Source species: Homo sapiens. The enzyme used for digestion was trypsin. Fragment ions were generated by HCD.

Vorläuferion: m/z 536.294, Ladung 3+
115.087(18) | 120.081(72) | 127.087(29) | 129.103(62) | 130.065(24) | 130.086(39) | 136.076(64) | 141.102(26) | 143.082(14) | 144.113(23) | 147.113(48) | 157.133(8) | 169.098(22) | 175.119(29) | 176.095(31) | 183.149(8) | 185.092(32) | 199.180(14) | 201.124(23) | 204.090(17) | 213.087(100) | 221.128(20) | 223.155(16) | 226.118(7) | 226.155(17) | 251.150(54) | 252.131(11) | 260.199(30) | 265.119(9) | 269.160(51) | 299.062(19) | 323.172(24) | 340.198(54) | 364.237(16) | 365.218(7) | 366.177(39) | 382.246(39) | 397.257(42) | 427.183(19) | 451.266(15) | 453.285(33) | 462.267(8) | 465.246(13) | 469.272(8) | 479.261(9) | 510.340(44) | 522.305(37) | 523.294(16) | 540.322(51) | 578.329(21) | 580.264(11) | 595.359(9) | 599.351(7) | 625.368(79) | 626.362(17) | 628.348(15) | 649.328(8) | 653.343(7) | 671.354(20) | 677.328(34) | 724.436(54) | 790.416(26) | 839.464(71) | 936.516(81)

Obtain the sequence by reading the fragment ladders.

The precursor sits at m/z 536.294 with charge 3+, so the neutral mass is 1605.860 Da.

y series (read from the C-terminus; start 19.018, water plus a proton):
y1 147.113: +128.095 = K
y2 260.199: +113.086 = L/I
y3 397.257: +137.058 = H
y4 510.340: +113.083 = L/I
y5 625.368: +115.028 = D
y6 724.436: +99.068 = V
y7 839.464: +115.028 = D
y8 936.516: +97.052 = P
Beyond the last y ion, up to the whole peptide (MH+): 670.35 = a stretch of undetermined residues

b series, N-terminal end first, starting from the mass of a proton (1.007):
b 340.198: +339.191 = a stretch of undetermined residues
b 453.285: +113.087 = L/I
b 671.354: +218.069 = a gap that could be A + M(+15.99), or M + S

Combined: (339.191 Da)L(218.069 Da)PDVDLHLK. These steps give only the mass of each gap. Any L could be I.

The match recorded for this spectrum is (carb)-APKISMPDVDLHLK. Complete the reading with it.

(carb)-APK accounts for the 339.191 gap (calc. 339.191).
SM accounts for the 218.069 gap (calc. 218.073).
Total: 1605.855 Da calculated, 1605.860 Da from the precursor.

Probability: 99%
Peak labels: 936.516 is y8, 625.368 is y5, 839.464 is y7, 129.103 is y1-H2O, 724.436 is y6, 340.198 is b3, 147.113 is y1, 510.340 is y4, 397.257 is y3, 130.086 is y1-NH3, 366.177 is int DLH, 522.305 is b5-H2O, 677.328 is int PDVDLH, 453.285 is b4, 260.199 is y2, 323.172 is b3-NH3, 671.354 is b6, 427.183 is int PDVD, 364.237 is int LHL, 523.294 is b5-NH3, 465.246 is int VDLH, 479.261 is int DLHL, 653.343 is b6-H2O